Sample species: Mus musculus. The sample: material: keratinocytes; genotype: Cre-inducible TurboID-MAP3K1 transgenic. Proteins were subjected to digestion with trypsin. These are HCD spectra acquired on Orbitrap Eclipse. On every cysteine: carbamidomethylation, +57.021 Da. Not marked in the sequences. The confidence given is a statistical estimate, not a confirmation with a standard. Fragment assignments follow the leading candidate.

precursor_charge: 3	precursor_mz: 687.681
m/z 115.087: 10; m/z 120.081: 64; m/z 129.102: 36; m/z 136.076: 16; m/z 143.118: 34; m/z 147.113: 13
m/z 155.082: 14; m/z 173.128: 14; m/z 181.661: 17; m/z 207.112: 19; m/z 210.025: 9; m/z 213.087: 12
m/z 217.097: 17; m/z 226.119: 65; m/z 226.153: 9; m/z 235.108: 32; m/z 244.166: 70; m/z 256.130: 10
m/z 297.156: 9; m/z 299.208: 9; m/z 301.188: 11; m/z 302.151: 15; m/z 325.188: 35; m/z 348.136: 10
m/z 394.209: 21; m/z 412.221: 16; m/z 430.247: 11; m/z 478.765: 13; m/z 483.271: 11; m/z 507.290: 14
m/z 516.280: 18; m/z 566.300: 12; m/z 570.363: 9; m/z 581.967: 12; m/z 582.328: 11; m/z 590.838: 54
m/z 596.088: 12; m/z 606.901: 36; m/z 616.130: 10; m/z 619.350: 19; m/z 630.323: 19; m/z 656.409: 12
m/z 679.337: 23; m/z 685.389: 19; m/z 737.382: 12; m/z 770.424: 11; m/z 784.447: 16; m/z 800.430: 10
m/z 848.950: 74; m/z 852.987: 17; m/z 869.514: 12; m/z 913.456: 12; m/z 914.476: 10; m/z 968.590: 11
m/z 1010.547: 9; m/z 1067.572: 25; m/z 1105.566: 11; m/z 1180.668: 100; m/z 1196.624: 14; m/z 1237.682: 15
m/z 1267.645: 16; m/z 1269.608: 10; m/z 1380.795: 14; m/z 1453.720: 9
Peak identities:
mz,ion
120.08,Imm-F
129.10,y1-H2O
679.34,y6
516.28,y5
136.08,Imm-Y
147.11,y1
1269.61,b11
Peptide call: [+27.9949]-VFLRPSPEDEAIYGPNTK, 0.20; VFLRPS[+27.9949]PEDEAIYGPNTK, 0.10